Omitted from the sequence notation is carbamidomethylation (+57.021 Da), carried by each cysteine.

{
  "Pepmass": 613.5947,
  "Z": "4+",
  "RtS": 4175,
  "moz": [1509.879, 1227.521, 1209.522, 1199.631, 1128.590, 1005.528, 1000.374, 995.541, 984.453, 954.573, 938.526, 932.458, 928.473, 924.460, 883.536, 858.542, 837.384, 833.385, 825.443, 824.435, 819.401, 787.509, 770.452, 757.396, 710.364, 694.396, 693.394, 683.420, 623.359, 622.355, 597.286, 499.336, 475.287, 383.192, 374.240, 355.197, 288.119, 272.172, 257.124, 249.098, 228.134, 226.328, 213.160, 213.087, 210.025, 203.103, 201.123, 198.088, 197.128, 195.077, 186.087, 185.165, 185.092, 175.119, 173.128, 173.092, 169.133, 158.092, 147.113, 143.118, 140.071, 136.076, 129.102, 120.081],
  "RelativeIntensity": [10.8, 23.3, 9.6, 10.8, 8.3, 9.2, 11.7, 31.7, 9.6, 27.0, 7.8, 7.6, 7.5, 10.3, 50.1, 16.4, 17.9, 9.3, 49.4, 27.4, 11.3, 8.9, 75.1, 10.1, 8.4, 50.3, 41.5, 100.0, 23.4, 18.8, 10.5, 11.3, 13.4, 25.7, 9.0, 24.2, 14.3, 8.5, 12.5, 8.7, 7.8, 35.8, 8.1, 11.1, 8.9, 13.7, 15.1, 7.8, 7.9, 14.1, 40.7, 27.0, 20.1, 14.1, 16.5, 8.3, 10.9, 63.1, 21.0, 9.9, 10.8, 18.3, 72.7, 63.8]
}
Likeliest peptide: NAATVDELKASIGNIALSPSPVRK
Posterior probability: 90%
Mods: none
Molecular formula: C106H183N31O35
Calculated mass: 2450.3493 Da
Intensity explained: 35%
Bond coverage: 9 of 23
Protein: SH3-containing GRB2-like protein 3-interacting protein 1 (Sgip1, P0DJJ3)
Measured neutral mass: 2450.350 Da
Order taken from the database: N1-A2, T4-K9, A10-I15, P19-S20, P21-R23
Peak assignments:
129.10	y1-H2O
147.11	y1
158.09	a2
186.09	b2
257.12	b3
499.34	y4
683.42	y6
770.45	y7
883.54	y8
954.57	y9
1509.88	y15
Looks chimeric with: ETGLMAFTNLK (2+, m/z 612.82): b3 288.12, y3 374.24, y4 475.29, y5 622.36, y6 693.39, y7 824.44

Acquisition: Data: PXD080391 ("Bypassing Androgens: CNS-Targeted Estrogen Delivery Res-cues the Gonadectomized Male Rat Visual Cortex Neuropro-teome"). Taxon: Rattus norvegicus. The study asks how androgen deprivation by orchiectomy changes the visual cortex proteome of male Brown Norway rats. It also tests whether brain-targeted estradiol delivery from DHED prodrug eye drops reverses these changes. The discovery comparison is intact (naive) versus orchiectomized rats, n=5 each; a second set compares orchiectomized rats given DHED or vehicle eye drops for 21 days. Recorded for this sample: strain: Brown Norway; material: visual cortex. Proteins were proteolysed with trypsin. The measurements were made on Orbitrap Exploris 480.